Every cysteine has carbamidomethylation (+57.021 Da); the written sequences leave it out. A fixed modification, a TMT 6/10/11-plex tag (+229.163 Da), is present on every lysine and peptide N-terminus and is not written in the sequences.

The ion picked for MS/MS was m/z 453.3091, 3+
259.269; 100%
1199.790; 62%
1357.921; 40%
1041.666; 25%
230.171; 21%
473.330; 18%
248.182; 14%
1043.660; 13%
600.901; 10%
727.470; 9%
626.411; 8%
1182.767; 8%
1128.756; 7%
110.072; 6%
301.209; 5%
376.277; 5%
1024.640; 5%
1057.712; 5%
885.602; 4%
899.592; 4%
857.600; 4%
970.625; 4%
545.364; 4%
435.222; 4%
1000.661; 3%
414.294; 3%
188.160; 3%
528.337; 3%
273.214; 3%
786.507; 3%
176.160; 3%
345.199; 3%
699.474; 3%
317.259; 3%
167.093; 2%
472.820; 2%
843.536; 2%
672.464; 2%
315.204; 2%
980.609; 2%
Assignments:
| m/z | ion |
|---|---|
| 376.277 | y1 |
| 472.820 | y5(2+) |
| 1057.712 | y6 |
| 301.209 | b1 |
| 414.294 | b2 |
| 273.214 | a1 |
| 1357.921 | p |
| 230.171 | cleaved tag |
Putative IDs:
1) ALKPGGK (fairly high, 90%)
Molecular formula: C54[13C]12H115N12[15N]3O14
Theoretical neutral mass: 1356.9062 Da
Intensity explained: 20%
Cleavages seen: 3 of 6
Protein match: Uncharacterized methyltransferase YdaC (ydaC, P96576)
Location: 117-123
Taxon: Bacillus subtilis
Measured neutral mass: 1356.905 Da

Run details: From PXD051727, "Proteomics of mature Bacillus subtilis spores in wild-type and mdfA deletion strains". Material from Bacillus subtilis PY79 was analysed. Recorded for this sample: strain: PY79; material: mature spores; extract: high pH reversed-phase peptide fraction; fraction: 8. Digestion of the proteins employed trypsin. Instrument | Orbitrap Fusion.